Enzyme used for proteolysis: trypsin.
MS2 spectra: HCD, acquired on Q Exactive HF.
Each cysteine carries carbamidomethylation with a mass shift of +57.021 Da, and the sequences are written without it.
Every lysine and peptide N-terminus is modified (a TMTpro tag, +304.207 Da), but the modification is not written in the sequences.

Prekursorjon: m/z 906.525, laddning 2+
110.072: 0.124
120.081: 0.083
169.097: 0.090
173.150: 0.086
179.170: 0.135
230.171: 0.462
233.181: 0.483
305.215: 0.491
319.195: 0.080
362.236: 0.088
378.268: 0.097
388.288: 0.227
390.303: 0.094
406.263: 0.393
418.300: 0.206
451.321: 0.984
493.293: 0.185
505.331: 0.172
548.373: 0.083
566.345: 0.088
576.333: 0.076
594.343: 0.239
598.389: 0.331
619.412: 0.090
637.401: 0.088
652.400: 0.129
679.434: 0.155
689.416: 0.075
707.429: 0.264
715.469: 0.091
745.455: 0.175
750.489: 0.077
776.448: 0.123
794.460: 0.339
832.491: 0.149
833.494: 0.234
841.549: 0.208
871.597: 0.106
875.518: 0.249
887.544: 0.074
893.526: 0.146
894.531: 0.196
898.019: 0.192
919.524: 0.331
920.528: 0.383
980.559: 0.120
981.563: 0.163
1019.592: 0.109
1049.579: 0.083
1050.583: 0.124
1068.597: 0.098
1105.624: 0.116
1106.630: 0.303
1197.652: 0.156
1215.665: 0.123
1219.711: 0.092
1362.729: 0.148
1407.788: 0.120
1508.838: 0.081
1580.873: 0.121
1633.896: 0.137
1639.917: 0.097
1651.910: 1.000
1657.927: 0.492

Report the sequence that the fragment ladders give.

The precursor ion (m/z 906.525, charge 2+) has a neutral mass of 1811.035 Da.

y series | from C-terminus | start H2O + H+ (19.018):
y1 451.321: +432.303 = K(+304.21)
y2 598.389: +147.068 = F
y3 745.455: +147.066 = F
y4 832.491: +87.036 = S
y5 919.524: +87.033 = S
y7 1105.624: +186.100 = a gap that may be S + V (this step gives no order)
The last y ion falls 706.42 short of MH+, which corresponds to a stretch that the mass alone does not identify

b series, read from the N-terminus, beginning at a proton (1.007):
b1 406.263: +405.256 = T with the terminal +304.21
b2 493.293: +87.030 = S
b3 594.343: +101.050 = T
b4 707.429: +113.086 = L/I
b5 794.460: +87.031 = S
b6 893.526: +99.066 = V
b7 980.559: +87.033 = S

The matching sequence is TSTLSVSSFFK, which has a calculated mass of 1811.033 Da. These steps cannot tell L from I.

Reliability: 0.99
Peak identities:
120.081: immonium F
305.215: cleaved tag
378.268: a1
406.263: b1
451.321: y1
493.293: b2
566.345: a3
576.333: b3-H2O
594.343: b3
598.389: y2
679.434: a4
689.416: b4-H2O
707.429: b4
745.455: y3
776.448: b5-H2O
794.460: b5
832.491: y4
875.518: b6-H2O
893.526: b6
898.019: precursor-NH3²⁺
919.524: y5
920.528: y5 M+1
980.559: b7
1049.579: b8-H2O
1105.624: y7